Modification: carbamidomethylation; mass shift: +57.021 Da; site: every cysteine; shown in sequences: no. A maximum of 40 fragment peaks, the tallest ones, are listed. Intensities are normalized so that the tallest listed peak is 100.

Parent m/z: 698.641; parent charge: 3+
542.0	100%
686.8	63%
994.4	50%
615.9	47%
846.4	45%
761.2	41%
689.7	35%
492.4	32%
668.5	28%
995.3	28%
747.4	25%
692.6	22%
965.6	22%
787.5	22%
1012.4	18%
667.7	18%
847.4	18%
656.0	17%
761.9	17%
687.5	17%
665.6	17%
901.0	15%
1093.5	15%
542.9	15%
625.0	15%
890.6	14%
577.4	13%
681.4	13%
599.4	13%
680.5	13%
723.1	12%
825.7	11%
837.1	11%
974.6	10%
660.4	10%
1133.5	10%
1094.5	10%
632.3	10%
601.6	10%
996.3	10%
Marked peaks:
m/z 632.3: y5
m/z 747.4: y6
m/z 846.4: y7
m/z 492.4: y8^2
m/z 542.0: y9^2
m/z 599.4: y10^2
m/z 667.7: y11^2
m/z 761.2: y12^2
m/z 825.7: y13^2
m/z 656.0: y16^3
m/z 1012.4: b8
m/z 625.0: b10^2
m/z 615.9: b10-H2O^2
m/z 787.5: b13-H2O^2
m/z 837.1: b14-H2O^2
m/z 901.0: b15-H2O^2
m/z 847.4: y7+i
Proposed peptides:
1) EGEEEWHDVHVDEVQEK	99%
Chemical formula: C89H128N24O35
Monoisotopic mass: 2092.8974 Da
Matched intensity: 50%
Bond coverage: 10 of 16
Source protein: UspA domain-containing protein (KP509_37G020500, A0A8T2Q752)

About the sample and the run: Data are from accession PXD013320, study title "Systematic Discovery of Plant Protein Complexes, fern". The material is from Ceratopteris richardii. Recorded for this sample: run type: fraction series; material: frond extract; extract: native extract, size exclusion chromatography. The digesting enzyme was trypsin. The spectra were recorded on Orbitrap Fusion. Low-resolution MS/MS; allow 0.5 m/z on fragment masses.